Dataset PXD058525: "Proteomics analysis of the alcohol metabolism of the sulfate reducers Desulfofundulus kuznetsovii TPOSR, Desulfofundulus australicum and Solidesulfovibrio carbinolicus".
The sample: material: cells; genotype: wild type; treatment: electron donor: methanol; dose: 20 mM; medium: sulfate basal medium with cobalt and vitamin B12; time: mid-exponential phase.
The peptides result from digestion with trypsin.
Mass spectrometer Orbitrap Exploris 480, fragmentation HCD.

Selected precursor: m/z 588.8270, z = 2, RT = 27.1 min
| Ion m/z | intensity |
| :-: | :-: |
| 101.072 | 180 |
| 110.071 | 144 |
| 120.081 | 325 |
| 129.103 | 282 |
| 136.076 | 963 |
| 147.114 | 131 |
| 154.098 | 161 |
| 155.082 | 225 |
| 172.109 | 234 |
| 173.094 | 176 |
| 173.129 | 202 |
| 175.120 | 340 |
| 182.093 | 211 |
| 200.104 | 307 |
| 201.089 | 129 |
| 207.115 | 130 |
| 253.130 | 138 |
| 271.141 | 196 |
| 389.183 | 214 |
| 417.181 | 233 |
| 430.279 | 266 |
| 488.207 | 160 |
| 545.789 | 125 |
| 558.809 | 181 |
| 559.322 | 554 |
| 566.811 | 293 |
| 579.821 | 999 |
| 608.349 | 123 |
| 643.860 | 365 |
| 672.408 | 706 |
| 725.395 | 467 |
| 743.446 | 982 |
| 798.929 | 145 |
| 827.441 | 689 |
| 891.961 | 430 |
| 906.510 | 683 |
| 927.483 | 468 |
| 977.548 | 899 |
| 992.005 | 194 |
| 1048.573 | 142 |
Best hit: QAAYALELAAR
How sure: 0.99
Mods: none
Molecular formula: C52H85N15O16
Explained intensity: 57%
Bonds covered: 7 of 10
Source protein: Hpt domain-containing protein (C3Y92_14560, A0A4P6HSL1)
Peak annotations:
ion	m/z
a1	101.072
immonium Y	136.076
a2	172.109
y1	175.120
b2-H2O	182.093
b2	200.104
b3-H2O	253.130
b3	271.141
b4-NH3	417.181
y4	430.279
y5	559.322
precursor-H2O 2+	579.821
y6	672.408
y7	743.446
y8	906.510
y9	977.548